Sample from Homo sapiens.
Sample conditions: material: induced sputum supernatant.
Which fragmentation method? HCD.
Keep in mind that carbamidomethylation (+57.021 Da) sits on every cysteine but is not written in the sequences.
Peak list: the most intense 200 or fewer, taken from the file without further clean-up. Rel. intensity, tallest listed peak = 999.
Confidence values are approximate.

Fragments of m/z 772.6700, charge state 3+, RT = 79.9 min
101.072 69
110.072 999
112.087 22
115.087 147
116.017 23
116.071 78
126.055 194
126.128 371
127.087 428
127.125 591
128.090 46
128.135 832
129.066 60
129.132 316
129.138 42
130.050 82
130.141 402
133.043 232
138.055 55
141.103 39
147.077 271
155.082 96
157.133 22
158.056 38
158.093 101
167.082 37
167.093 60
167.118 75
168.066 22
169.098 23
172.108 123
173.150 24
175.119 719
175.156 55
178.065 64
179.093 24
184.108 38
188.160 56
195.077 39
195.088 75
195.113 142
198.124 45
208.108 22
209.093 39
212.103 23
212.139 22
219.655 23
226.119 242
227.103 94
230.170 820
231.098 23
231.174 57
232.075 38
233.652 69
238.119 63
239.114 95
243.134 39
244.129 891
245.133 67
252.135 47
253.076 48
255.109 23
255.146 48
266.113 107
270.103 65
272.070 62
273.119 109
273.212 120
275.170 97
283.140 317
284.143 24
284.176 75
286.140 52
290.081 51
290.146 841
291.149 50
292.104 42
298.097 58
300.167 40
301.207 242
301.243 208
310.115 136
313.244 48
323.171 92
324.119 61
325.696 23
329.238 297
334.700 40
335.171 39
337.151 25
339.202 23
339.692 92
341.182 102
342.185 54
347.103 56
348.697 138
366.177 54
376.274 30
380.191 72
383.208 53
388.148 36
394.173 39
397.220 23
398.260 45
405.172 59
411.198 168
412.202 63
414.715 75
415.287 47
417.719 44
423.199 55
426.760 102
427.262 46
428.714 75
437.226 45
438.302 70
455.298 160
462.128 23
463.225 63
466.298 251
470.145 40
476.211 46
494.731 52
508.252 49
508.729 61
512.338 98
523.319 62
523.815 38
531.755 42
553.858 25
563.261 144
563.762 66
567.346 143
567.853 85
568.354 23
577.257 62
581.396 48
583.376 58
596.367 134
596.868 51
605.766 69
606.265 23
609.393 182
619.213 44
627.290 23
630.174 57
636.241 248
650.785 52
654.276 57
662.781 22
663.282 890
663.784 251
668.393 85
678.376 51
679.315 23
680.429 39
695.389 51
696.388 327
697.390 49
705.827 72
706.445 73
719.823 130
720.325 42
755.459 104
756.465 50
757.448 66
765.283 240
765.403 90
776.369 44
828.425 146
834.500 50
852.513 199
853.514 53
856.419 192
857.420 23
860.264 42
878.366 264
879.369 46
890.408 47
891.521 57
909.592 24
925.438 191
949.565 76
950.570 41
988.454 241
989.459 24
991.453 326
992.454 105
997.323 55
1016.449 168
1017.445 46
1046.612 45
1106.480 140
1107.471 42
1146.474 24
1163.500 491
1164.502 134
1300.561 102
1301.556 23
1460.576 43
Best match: TKVHTECCHGDLLECADDR - 99%
Elemental formula: C91H146N30O35S3
Calculated mass: 2314.9729 Da
Cleavages seen: 12 of 18
Taxon: Homo sapiens
Fragment assignments:
m/z 175.119: y_1 +R
m/z 290.146: y_2 +D
m/z 405.172: y_3 +D
m/z 476.211: y_4 +A
m/z 636.241: y_5 +C
m/z 765.283: y_6 +E
m/z 878.366: y_7 +L
m/z 991.453: y_8 +L
m/z 1106.480: y_9 +D
m/z 1163.500: y_10 +G
m/z 1300.561: y_11 +H
m/z 650.785: y_11²⁺
m/z 1460.576: y_12 +C
m/z 605.766: b_10²⁺
m/z 719.823: b_12²⁺ +DL
m/z 158.093: y_1-NH3
m/z 273.119: y_2-NH3
m/z 388.148: y_3-NH3
m/z 619.213: y_5-NH3
m/z 310.115: y_5-NH3²⁺
m/z 1146.474: y_10-NH3
m/z 212.139: b_2-H2O
m/z 286.140: int GDL
m/z 347.103: int CAD
m/z 423.199: int HGDL
m/z 462.128: int CADD
m/z 470.145: int CHGD
m/z 110.072: imm H
m/z 112.087: imm R-NH3
m/z 133.043: imm C(cam)
m/z 291.149: y_2 isotope
m/z 606.265: b_10²⁺ isotope
m/z 720.325: b_12²⁺ isotope
m/z 879.369: y_7 isotope
m/z 992.454: y_8 isotope
m/z 1164.502: y_10 isotope
m/z 1301.556: y_11 isotope